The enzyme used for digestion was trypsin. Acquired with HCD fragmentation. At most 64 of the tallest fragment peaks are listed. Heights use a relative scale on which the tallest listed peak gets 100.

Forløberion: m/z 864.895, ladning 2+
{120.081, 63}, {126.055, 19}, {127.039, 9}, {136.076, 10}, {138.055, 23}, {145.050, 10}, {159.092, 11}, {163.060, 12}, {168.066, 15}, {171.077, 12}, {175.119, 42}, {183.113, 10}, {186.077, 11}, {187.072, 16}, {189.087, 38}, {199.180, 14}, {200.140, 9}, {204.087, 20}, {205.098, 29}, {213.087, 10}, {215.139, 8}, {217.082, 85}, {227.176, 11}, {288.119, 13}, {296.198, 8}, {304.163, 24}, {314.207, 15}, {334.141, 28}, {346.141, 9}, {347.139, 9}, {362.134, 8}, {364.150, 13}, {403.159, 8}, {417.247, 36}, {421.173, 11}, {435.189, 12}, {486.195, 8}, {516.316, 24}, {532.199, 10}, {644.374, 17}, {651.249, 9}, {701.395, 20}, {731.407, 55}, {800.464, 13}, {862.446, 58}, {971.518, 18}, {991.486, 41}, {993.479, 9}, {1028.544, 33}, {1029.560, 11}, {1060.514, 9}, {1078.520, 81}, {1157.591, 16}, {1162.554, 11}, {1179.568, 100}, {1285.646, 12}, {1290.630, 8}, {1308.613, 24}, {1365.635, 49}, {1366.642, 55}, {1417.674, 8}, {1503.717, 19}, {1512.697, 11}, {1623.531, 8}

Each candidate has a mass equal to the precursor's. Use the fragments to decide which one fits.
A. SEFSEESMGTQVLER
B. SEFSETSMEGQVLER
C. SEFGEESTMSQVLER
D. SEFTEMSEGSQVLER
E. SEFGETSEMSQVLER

Candidate E, SEFGETSEMSQVLER.

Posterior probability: 0.99
Peak labels: 120.081 is Imm-F; 175.119 is y1; 187.072 is int(GE); 189.087 is a2; 205.098 is int(FG); 217.082 is b2; 288.119 is int(GET); 304.163 is y2; 334.141 is int(EFG); 346.141 is b3-H2O; 347.139 is int(MSQ); 364.150 is b3; 403.159 is b4-H2O; 417.247 is y3; 421.173 is b4; 435.189 is int(FGET); 516.316 is y4; 532.199 is b5-H2O; 644.374 is y5; 731.407 is y6; 862.446 is y7; 991.486 is y8; 1060.514 is y9-H2O; 1078.520 is y9; 1179.568 is y10; 1308.613 is y11; 1365.635 is y12; 1366.642 is y12 iso1; 1512.697 is y13